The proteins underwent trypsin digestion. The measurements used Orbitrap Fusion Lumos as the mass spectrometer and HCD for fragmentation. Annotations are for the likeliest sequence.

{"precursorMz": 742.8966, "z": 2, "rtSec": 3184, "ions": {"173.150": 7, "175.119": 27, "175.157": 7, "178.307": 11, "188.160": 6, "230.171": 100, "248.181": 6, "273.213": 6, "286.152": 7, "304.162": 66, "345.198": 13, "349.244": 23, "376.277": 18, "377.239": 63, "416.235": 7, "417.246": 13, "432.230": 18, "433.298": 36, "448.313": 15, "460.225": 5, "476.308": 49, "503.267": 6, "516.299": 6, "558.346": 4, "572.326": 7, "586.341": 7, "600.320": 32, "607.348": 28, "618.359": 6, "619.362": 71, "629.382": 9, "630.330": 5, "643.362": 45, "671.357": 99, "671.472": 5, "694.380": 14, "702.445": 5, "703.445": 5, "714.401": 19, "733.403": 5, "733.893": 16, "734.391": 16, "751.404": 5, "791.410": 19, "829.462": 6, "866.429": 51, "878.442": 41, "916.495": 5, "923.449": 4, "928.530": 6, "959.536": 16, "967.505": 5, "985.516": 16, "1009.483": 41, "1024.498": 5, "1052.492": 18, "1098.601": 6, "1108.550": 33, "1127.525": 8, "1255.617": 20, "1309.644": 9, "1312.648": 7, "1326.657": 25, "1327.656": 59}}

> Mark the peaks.
230.171 whole tag, 349.244 a1, 376.277 y1, 377.239 b1, 433.298 y2, 448.313 a2, 476.308 b2, 607.348 b3, 619.362 y4, 694.380 b4, 733.893 precursor-H2O(2+), 734.391 y5, 751.404 b5, 791.410 y6, 866.429 b6, 878.442 y7, 923.449 b7, 1009.483 y8, 1024.498 a8, 1052.492 b8, 1108.550 y9

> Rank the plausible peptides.
[TMT6plex]-FVMSGDGEGK[TMT6plex]
Confidence in the match: 0.99

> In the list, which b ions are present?
b1, b2, b3, b4, b5, b6, b7 and b8.

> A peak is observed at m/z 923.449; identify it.
m/z 923.449 is due to b7, that is, the first 7 residues (FVMSGDG), charge 1+.

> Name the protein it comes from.
Pre-mRNA-processing factor 17 (Q9XIJ3), residues 516 to 525 (shared; other genes: 4).